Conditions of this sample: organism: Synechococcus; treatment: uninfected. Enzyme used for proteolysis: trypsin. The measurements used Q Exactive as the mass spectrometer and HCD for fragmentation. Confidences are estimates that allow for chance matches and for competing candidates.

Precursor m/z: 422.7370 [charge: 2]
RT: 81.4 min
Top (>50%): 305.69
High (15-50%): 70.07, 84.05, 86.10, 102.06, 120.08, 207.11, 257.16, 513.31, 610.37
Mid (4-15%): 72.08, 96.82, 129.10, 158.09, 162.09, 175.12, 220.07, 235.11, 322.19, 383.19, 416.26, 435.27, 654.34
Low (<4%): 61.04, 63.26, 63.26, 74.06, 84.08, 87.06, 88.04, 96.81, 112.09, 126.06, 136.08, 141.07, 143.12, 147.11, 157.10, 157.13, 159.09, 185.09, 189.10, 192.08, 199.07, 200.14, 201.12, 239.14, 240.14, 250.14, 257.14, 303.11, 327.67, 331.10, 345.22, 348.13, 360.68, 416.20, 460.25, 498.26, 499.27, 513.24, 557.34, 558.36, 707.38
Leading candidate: FSPPAAVR
ID confidence: 98%
PTMs: none | Theoretical neutral mass: 843.4603 Da | Backbone bonds with an ion: 5 of 7 | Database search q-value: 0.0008 | Measured neutral mass: 843.459 Da
Identified fragments: 305.69 y6²⁺, 70.07 P immonium, 513.31 y5, 120.08 F immonium, 610.37 y6, 257.16 y5²⁺, 207.11 a2, 175.12 y1, 72.08 V immonium, 158.09 y1-NH3, 235.11 b2, 416.26 y4, 157.10 int(SP-CO), 185.09 int(SP), 112.09 R-NH3 immonium, 345.22 y3